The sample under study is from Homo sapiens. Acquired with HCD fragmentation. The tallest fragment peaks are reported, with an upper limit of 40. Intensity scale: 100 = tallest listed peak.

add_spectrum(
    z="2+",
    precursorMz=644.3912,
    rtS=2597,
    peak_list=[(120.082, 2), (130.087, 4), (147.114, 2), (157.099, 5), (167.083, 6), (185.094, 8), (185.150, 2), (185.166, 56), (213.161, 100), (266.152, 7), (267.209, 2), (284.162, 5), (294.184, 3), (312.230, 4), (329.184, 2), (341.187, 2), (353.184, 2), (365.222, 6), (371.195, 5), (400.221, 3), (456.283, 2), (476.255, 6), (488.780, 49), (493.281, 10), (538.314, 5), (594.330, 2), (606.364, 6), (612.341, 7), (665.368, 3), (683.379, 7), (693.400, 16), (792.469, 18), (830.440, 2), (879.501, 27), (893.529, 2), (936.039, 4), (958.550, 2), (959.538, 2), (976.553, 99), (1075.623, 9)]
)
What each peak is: y1 +K = 147.11, y2 +F = 294.18, y3 +A = 365.22, y4 +Q = 493.28, y5 +L = 606.36, y6 +S = 693.40, y7 +V = 792.47, y8 +S = 879.50, y9 +P = 976.55, y9^2+ = 488.78, y10 +V = 1075.62, y10^2+ = 538.31, b2 +VL = 213.16, b3 +V = 312.23, y1-17 = 130.09, y4-17 = 476.26, y9-18 = 958.55, a2 = 185.17, int PS-28 = 157.10, int PS-18 = 167.08, int PS = 185.09, int VPS-18 = 266.15, int VPS = 284.16, int SLQ = 329.18, int PSVS = 371.20, int SLQA = 400.22, int PSVSLQ = 612.34, F immonium = 120.08
Best match: VLVPSVSLQAFK
Posterior probability: 99%
Lower-ranked matches: none
PTMs: none
Molecular formula: C61H102N14O16
Calculated monoisotopic mass: 1286.7598 Da
Precursor mass error: +6.2 ppm
Bond coverage: 10 of 11